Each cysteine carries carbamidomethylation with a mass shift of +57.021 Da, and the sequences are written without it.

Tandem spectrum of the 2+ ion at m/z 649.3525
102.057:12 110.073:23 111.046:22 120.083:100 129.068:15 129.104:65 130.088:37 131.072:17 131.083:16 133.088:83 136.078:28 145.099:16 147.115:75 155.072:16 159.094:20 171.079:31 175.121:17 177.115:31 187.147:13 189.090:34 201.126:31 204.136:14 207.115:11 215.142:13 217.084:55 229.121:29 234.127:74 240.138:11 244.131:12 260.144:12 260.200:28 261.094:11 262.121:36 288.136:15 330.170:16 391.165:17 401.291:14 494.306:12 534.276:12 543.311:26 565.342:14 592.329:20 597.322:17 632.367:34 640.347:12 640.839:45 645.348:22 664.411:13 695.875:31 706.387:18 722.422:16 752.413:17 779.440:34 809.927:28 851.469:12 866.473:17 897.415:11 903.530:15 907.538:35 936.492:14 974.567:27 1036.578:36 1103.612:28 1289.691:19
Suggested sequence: NFEKDVASFLK
Reliability: 99%
Also possible: none found
Formula: C60H92N14O18
Explained intensity: 40%
Protein match: DhaKLM operon coactivator DhaQ (dhaQ, A0AAW9JVS7)
Taxon: Carnobacterium maltaromaticum
Observed mass: 1296.690 Da
Annotated peaks: {"102.057": "immonium E", "120.083": "immonium F", "129.104": "y1-H2O", "130.088": "y1-NH3", "147.115": "y1", "234.127": "a2", "260.200": "y2", "262.121": "b2", "391.165": "b3", "494.306": "y4", "565.342": "y5", "592.329": "y10++", "640.347": "parent-H2O++", "640.839": "parent-NH3++", "664.411": "y6", "779.440": "y7", "907.538": "y8", "1036.578": "y9"}

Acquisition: Sample conditions: material: bacterial cells; medium: meat simulation medium; time: exponential growth phase. Protease: trypsin. Run on Q Exactive HF-X, fragmented with HCD.